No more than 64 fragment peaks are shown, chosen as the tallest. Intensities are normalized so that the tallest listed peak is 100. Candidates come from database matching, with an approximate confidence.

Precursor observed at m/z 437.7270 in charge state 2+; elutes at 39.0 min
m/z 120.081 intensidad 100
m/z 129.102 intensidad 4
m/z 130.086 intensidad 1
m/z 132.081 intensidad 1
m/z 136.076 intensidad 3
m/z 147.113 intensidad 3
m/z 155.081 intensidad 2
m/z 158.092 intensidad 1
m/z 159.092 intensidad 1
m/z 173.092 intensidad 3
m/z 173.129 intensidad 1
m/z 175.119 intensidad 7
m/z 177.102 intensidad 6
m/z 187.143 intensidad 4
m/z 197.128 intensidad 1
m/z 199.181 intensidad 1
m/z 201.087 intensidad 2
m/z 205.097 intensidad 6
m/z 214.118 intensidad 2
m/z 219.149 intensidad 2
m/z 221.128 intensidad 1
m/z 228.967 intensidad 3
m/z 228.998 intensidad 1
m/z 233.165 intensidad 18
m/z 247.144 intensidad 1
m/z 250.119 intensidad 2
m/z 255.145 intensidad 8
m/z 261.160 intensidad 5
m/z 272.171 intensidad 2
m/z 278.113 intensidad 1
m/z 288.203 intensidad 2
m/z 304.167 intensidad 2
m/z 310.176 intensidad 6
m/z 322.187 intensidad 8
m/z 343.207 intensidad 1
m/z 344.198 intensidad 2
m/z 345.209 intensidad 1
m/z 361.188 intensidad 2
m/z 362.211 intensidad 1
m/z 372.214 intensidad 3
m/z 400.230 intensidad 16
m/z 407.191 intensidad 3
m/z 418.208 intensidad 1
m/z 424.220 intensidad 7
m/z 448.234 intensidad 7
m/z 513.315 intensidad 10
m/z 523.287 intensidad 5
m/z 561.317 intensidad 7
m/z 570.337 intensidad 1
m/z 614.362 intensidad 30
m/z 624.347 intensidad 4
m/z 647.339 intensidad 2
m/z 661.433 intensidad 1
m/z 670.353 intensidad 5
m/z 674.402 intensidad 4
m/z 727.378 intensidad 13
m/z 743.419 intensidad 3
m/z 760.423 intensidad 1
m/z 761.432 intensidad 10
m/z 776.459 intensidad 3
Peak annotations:
147.113  y1 +K
310.176  y2 +Y
424.220  y3 +N
523.287  y4 +V
670.353  y5 +F
727.378  y6 +G
205.097  b2 +FG
129.102  y1-H2O
130.086  y1-NH3
407.191  y3-NH3
177.102  a2
214.118  int VN
219.149  int FV-CO
247.144  int FV
250.119  int NY-CO
278.113  int NY
304.167  int GFV
361.188  int FVN
418.208  int GFVN
120.081  imm(F)
136.076  imm(Y)
Potential peptides: {"FGFVNYK": 0.99}
Modified residues: none; Theoretical neutral mass: 873.4385 Da; Error: +1.1 ppm; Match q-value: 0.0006; Precursor neutral mass: 873.439 Da; Order not shown by the fragments: none
Looks chimeric with: IFTIGAPR, 2+, precursor 437.76. Ions: y1 175.119, b2 261.160, y2 272.171, y3 343.207, y4 400.230, y5 513.315, y6 614.362, y7 761.432

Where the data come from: Experimental condition: organism: Metallosphaera javensis; material: whole cells; treatment: none (host monoculture). Digestion protease: trypsin. The peptide ions were fragmented by HCD; the mass spectrometer was Orbitrap Exploris 480.